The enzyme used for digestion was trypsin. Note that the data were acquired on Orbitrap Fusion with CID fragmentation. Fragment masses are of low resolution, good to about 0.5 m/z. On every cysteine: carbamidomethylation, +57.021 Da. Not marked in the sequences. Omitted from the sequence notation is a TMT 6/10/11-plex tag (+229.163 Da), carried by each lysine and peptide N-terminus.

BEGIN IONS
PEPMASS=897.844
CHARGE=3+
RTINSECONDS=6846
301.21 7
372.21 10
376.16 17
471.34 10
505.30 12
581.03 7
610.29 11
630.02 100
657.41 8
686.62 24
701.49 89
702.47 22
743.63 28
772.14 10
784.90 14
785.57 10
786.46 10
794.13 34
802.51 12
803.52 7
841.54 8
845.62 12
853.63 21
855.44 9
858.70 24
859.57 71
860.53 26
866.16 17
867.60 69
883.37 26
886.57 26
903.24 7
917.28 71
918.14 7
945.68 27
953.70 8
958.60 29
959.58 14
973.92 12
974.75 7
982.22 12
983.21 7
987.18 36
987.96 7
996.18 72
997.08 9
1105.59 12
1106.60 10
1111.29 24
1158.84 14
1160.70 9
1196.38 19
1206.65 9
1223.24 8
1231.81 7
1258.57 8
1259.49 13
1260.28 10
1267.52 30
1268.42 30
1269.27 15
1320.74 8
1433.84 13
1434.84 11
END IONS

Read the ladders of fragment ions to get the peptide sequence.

Precursor (3+) at m/z 897.844: neutral mass 2690.510 Da.

y series (read from the C-terminus; start 19.018, water plus a proton):
y1 376.16: +357.14 = K(+229.16)
y2 505.30: +129.14 = E
y4 701.49: +196.19 = possibly P + V (order not shown)
y5 802.51: +101.02 = T
y6 859.57: +57.06 = G
y7 958.60: +99.03 = V
y8 1105.59: +146.99 = F
y9 1206.65: +101.06 = T
y10 1320.74: +114.09 = N
y11 1433.84: +113.10 = L/I
From the last y ion up to MH+: 1257.68 = a gap that this step does not resolve

b ions, from the N-terminus, starting at a proton (1.007):
b1 301.21: +300.20 = A with the terminal +229.16
b2 372.21: +71.00 = A
b3 471.34: +99.13 = V
b ion 657.41: +186.07 = possibly W, or A + D, or E + G, or S + V (order not shown)
b ion 786.46: +129.05 = E
b ion 1258.57: +472.11 = possibly D + K(+229.16) (order not shown)

That gives AAV<gap 186.07>E<gap 472.11>LNTFVGT<gap 196.19>EK; these steps do not settle the rest. L stands for leucine or isoleucine, which have the same mass.

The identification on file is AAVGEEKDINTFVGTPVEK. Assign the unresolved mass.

186.07 = GE (calculated 186.064)
472.11 = K[TMT6plex]D (calculated 472.285)
196.19 = PV (calculated 196.121)
The whole peptide comes to 2690.510 Da, against 2690.510 measured.

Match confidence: secure, 99%
Labelled peaks: 630.02 = b8(2+) | 701.49 = y4 | 996.18 = b15(2+) | 917.28 = b13(2+) | 859.57 = y6 | 867.60 = b12(2+) | 987.18 = b15-H2O(2+) | 794.13 = b11(2+) | 958.60 = y7 | 743.63 = b10(2+) | 945.68 = b14(2+) | 860.53 = y6 M+1 | 686.62 = b9(2+) | 1111.29 = y16(2+) | 858.70 = b12-H2O(2+) | 702.47 = y4 M+1 | 1196.38 = y18(2+) | 376.16 = y1 | 1158.84 = b18(2+) | 959.58 = y7 M+1 | 1433.84 = y11 | 505.30 = y2 | 802.51 = y5 | 1105.59 = y8 | 1434.84 = y11 M+1 | 786.46 = b6 | 372.21 = b2 | 1106.60 = y8 M+1 | 471.34 = b3 | 1160.70 = y17(2+) | 1206.65 = y9 | 1320.74 = y10 | 953.70 = y13(2+) | 1258.57 = b8 | 841.54 = y6-H2O | 657.41 = b5 | 803.52 = y5 M+1 | 301.21 = b1